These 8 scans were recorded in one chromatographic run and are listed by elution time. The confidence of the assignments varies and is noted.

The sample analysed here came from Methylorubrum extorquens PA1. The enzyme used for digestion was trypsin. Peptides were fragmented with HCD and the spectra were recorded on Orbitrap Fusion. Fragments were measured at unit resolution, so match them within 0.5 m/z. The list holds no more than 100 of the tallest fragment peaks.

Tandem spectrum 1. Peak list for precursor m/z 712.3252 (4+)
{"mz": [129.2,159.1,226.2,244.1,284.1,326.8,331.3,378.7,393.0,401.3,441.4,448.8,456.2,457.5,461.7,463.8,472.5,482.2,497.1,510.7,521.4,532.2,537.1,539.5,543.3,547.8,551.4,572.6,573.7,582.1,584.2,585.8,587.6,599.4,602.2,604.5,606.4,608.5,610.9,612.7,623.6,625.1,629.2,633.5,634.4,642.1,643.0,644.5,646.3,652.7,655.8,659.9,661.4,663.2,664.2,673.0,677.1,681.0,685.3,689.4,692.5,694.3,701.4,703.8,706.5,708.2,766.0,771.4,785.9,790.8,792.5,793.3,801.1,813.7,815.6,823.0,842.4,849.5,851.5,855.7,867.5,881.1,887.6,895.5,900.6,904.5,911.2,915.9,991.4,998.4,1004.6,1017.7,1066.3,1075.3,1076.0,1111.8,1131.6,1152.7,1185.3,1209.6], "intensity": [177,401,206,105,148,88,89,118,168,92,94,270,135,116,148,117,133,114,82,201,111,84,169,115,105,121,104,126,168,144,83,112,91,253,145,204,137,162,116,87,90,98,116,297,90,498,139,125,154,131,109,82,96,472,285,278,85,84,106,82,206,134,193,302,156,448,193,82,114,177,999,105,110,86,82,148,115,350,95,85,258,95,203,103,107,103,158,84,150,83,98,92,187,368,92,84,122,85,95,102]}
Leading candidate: WNGDPKPDEYNGEPHGKAEGEASHPK (prob. 80%); alternatively anything else (prob. 20%)
Peak labels: {"y2": 244.1, "y5": 539.5, "y13^2+": 673.0, "y15^2+": 766.0, "y17^2+": 904.5, "y20^2+": 1075.3, "y22^3+": 792.5, "y24^3+": 849.5, "b2-NH3": 284.1, "b4-NH3 or b8^2+": 456.2, "y16^2+ or b23^3+": 823.0, "Imm-W": 159.1}

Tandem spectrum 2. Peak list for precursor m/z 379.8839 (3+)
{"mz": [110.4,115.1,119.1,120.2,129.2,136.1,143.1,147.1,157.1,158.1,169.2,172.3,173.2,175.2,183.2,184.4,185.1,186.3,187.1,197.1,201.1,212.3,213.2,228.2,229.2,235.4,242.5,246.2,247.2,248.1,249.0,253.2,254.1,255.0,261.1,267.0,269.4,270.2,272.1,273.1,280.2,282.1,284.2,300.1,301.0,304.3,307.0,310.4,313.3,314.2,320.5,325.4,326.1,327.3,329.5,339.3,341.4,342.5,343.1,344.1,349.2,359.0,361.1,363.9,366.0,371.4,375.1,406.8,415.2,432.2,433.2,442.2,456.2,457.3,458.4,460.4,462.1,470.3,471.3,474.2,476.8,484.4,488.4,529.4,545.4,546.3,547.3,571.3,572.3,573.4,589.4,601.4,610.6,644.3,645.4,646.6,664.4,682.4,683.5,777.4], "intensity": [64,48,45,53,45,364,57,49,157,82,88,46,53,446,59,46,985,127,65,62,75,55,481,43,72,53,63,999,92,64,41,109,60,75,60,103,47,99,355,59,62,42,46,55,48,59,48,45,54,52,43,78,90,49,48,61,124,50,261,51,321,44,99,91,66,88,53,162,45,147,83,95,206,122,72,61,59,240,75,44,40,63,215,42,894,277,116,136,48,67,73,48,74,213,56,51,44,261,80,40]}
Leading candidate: LRAEPDLAPR (prob. 95%)
Peak labels: {"y1": 175.2, "y2": 272.1, "y3": 343.1, "y4": 456.2, "y5": 571.3, "b2": 270.2, "b4": 470.3, "b6": 682.4, "y1-H2O": 157.1, "b2-NH3": 253.2, "b3 or b6^2+": 341.4, "b4 iso1": 471.3, "y5 iso1": 572.3, "b6 iso1": 683.5}

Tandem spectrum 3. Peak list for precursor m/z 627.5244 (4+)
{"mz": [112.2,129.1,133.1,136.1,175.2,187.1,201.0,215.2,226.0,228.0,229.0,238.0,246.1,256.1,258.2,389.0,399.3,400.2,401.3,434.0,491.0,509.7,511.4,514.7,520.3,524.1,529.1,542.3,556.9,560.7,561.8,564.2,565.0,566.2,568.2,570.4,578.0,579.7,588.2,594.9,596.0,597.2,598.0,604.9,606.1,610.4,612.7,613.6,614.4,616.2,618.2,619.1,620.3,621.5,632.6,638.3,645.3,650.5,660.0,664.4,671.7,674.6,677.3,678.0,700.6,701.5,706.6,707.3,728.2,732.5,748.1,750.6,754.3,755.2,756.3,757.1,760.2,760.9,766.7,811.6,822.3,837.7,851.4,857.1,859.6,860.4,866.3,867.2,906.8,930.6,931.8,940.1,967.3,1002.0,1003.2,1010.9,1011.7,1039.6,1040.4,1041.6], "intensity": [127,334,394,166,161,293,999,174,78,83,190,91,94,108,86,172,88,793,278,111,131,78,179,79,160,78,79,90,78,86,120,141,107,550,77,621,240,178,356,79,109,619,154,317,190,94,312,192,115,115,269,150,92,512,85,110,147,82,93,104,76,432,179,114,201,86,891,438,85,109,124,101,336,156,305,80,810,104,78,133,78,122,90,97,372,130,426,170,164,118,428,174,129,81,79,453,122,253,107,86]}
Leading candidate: no reliable match

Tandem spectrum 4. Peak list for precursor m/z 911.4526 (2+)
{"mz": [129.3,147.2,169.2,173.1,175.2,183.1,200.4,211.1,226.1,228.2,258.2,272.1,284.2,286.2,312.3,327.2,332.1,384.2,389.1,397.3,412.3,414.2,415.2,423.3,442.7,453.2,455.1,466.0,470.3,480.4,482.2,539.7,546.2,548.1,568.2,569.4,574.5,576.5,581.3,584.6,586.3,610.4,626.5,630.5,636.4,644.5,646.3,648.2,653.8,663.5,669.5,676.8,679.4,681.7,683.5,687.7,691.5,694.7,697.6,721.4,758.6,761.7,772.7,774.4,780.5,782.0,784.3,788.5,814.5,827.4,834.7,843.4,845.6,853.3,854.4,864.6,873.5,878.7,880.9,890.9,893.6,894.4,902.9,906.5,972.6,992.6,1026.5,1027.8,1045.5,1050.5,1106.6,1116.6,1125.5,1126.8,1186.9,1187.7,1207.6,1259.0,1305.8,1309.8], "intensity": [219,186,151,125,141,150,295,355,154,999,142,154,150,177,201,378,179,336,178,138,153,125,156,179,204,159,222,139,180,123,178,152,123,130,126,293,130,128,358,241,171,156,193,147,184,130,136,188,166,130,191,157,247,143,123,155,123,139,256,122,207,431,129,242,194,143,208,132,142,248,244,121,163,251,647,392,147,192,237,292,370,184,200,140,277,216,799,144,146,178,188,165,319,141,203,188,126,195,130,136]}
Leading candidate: no confident match

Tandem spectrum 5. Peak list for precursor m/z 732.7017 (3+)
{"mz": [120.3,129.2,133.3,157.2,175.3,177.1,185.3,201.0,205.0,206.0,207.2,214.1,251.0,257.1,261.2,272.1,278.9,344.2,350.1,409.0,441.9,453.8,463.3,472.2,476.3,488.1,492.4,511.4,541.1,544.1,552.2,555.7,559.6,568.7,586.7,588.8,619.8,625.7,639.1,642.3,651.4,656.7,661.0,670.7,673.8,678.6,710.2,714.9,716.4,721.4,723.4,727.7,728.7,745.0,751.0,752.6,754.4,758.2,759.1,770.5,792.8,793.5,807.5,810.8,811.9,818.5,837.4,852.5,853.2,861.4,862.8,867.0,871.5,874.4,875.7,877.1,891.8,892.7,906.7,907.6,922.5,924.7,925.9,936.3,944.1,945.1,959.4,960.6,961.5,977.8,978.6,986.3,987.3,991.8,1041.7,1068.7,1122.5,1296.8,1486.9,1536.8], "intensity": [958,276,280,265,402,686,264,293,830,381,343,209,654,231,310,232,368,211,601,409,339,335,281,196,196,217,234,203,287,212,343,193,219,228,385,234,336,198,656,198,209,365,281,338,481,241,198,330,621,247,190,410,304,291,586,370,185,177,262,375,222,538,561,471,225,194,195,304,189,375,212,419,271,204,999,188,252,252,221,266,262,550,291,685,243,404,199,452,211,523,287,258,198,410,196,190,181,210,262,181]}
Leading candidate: unidentified

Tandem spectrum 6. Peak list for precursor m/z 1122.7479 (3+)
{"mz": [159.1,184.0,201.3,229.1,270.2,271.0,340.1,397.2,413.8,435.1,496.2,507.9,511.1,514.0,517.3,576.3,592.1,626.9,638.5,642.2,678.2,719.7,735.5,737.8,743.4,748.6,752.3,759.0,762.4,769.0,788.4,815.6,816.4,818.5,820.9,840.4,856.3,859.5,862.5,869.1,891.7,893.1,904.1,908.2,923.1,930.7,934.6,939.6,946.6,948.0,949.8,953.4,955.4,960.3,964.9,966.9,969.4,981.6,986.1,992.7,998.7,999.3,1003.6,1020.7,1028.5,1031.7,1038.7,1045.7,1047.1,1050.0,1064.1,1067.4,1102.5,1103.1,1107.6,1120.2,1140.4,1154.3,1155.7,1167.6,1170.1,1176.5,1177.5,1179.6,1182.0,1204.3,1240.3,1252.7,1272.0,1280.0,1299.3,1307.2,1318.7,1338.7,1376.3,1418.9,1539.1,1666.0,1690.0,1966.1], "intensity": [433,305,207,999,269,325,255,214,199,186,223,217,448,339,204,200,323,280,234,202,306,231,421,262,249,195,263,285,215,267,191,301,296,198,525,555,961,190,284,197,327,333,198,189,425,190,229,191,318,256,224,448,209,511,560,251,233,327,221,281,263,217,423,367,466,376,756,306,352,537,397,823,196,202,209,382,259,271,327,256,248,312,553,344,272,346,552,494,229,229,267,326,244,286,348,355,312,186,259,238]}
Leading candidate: none found

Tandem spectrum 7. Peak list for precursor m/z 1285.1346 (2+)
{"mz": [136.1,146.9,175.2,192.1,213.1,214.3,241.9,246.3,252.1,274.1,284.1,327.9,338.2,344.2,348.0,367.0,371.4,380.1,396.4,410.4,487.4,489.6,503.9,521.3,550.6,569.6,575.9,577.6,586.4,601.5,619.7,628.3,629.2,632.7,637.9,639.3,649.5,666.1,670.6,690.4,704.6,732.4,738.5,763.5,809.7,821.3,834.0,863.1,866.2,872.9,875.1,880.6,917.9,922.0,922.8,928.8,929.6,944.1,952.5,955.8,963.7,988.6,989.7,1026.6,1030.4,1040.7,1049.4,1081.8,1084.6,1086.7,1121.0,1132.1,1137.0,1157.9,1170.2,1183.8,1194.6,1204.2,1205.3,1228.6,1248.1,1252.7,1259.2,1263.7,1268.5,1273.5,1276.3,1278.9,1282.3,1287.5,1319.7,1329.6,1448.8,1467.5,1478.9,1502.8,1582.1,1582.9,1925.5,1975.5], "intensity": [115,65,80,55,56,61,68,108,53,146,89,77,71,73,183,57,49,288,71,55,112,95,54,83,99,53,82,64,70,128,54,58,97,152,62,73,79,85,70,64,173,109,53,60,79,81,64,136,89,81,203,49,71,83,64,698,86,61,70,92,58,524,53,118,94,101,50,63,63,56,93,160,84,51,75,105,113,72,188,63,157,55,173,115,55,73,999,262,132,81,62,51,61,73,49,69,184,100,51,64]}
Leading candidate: no confident match

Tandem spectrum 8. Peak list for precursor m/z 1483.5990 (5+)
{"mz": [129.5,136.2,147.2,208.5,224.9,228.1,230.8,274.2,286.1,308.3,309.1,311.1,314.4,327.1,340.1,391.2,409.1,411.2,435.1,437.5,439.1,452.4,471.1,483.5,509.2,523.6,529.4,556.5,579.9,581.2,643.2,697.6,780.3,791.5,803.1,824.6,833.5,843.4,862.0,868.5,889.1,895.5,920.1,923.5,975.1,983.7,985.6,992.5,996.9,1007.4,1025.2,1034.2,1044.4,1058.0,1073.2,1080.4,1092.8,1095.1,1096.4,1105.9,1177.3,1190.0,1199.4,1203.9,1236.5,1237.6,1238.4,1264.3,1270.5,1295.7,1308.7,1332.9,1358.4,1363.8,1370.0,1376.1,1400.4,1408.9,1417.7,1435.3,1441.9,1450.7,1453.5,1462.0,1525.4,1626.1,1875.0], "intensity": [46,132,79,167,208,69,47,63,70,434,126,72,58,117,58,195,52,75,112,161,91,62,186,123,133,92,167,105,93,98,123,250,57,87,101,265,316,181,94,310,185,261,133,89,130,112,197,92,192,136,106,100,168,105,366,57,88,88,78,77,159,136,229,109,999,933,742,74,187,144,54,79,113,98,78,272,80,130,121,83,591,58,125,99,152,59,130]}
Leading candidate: no confident match